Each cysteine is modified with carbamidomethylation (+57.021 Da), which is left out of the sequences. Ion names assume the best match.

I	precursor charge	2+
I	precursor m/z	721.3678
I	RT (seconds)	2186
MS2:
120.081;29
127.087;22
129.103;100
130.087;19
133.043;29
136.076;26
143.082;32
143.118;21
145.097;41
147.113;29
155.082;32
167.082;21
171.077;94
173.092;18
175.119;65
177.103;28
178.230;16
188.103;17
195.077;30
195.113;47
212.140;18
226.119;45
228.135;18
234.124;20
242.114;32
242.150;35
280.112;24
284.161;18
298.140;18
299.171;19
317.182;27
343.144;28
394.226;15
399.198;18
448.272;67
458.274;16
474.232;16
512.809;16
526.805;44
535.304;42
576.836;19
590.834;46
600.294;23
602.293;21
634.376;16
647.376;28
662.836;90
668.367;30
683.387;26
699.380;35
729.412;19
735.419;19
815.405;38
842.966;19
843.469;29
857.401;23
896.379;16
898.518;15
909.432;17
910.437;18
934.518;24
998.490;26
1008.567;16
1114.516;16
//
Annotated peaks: 448.272 is y(4), 535.304 is y(5) +S, 634.376 is y(6) +V, 735.419 is y(7) +T, 934.518 is y(9) +AQ, 343.144 is b(3)-H2O, 120.081 is imm. F, 133.043 is imm. C(cam)
Candidates, best first:
- LSCFAQTVSPAEK(+4.03)	75%

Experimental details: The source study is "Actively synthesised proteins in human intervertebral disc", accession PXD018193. The material is from Homo sapiens. The sample: material: nucleus pulposus; clinical group: adolescent idiopathic scoliosis (young, non-degenerated); treatment: ex vivo explant culture with heavy arginine and lysine in hypoxia (1% oxygen); time: 7 days; medium: arginine- and lysine-free alpha-MEM with 10% dialysed FBS, Arg6 and Lys4. The proteins had been digested by trypsin. Fragmentation: HCD; instrument: Orbitrap Fusion Lumos.